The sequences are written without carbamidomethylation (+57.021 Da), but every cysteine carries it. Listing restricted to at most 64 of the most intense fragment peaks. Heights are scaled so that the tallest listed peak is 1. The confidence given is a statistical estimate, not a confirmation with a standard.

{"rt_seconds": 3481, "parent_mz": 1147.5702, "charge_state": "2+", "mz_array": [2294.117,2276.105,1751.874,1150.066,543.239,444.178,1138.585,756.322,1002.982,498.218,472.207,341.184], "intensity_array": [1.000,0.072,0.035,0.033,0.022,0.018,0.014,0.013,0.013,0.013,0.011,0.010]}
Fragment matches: 444.178 -> b5; 543.239 -> b6; 1751.874 -> y16; 2294.117 -> precursor
Candidate sequences:
* EDAAGVPDAPSHFQHTAGLVFK, low, 60%

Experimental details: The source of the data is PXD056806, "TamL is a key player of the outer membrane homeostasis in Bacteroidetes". The biological source of the sample is Flavobacterium johnsoniae. Sample conditions: medium: CYE medium. Proteins were digested with trypsin. Source instrument: timsTOF Pro.